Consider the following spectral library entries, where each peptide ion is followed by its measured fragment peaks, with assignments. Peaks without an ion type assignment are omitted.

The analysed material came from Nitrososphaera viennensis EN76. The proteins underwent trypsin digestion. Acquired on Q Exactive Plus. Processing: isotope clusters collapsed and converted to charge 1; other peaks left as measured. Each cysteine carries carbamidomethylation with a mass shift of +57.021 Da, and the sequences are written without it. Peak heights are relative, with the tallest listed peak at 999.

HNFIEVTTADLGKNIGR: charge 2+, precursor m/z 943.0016
BEGIN PEAKS
  175.118:55 y(1)+
  252.108:999 b(2)+
  381.167:103 b(3)-H2O+
  399.179:513 b(3)+
  484.267:106 a(4)+
  512.261:366 b(4)+
  641.303:125 b(5)+
  740.365:66 b(6)+
  757.464:410 y(7)+
  934.487:87 precursor-NH3++
  1044.572:137 y(10)+
  1145.625:279 y(11)+
  1244.691:181 y(12)+
  1373.742:437 y(13)+
  1486.832:375 y(14)+
  1633.901:181 y(15)+
END PEAKS
P(correct): 99%

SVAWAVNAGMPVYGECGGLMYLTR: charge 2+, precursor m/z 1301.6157
BEGIN PEAKS
  258.123:76 internal AW
  258.146:28 b(3)+
  276.166:15 y(2)+
  329.159:21 internal AWA
  357.192:28 internal VAW
  389.250:25 y(3)+
  426.214:21 b(4)-H2O+
  428.231:15 internal VAWA
  444.221:44 b(4)+
  487.265:25 a(5)+
  497.249:100 b(5)-H2O+
  515.259:43 b(5)+
  596.320:31 b(6)-H2O+
  683.351:21 y(5)+
  799.407:43 b(8)+
  838.421:13 b(9)-H2O+
  839.406:12 b(9)-NH3+
  910.488:12 y(8)+
  1070.500:32 y(9)+
  1256.578:139 y(11)+
  1419.632:102 y(12)+
  1615.763:999 y(14)+
  1746.777:100 y(15)+
  1803.816:357 y(16)+
  1874.843:62 y(17)+
  1988.915:121 y(18)+
  1989.903:181 y(18)+ 13C
  2087.956:110 y(19)+
  2159.019:65 y(20)+
END PEAKS
P(correct): 99%

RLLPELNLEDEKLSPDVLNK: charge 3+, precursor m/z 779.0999
BEGIN PEAKS
  213.087:119 internal PD
  228.134:161 internal LN
  240.135:219 internal EK-H2O
  244.129:199 y(2)-NH3+
  245.077:66 internal ED
  258.145:44 internal EK
  261.156:798 y(2)+
  300.119:36 internal SPD
  312.155:166 internal PDV
  355.282:77 a(3)+
  374.240:362 y(3)+
  383.276:681 b(3)+
  399.189:95 internal SPDV
  425.240:48 internal PDVL
  454.228:38 internal PELN
  473.308:378 y(4)+
  475.294:40 b(8)++
  562.819:47 y(10)-H2O++
  609.373:476 b(5)+
  685.390:652 y(6)+
  722.457:432 b(6)+
  772.422:999 y(7)+
  773.934:82 b(13)-NH3++
  782.447:182 b(13)++
  836.499:735 b(7)+
  885.505:732 y(8)+
  921.585:82 a(8)+
  949.584:288 b(8)+
  977.011:37 y(17)++
  1013.600:280 y(9)+
  1078.626:476 b(9)+
  1142.641:98 y(10)+
  1193.653:891 b(10)+
  1257.668:152 y(11)+
  1294.705:41 a(11)+
  1322.696:806 b(11)+
  1386.712:110 y(12)+
  1450.789:83 b(12)+
  1632.892:73 b(14)-H2O+
  1650.908:207 b(14)+
  1862.990:630 b(16)+
  1962.051:312 b(17)+
  2189.183:143 b(19)+
END PEAKS
P(correct): 99%

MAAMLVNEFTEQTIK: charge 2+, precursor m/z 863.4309
BEGIN PEAKS
  120.081:76 Imm-F
  129.102:152 y(1)-H2O+
  130.086:44 y(1)-NH3+
  147.112:80 y(1)+
  175.090:188 a(2)+
  185.164:61 internal LV-CO
  203.084:397 b(2)+
  213.158:25 internal LV
  217.137:27 internal ML-CO
  245.131:36 internal ML
  274.122:999 b(3)+
  316.169:146 internal AML
  361.245:31 y(3)+
  377.167:85 a(4)+
  387.204:182 internal AAML
  405.162:152 b(4)+
  489.303:44 y(4)+
  518.248:70 b(5)+
  618.346:70 y(5)+
  719.390:77 y(6)+
  866.460:155 y(7)+
  1109.538:359 y(9)+
  1208.619:512 y(10)+
  1321.700:261 y(11)+
END PEAKS
P(correct): 99%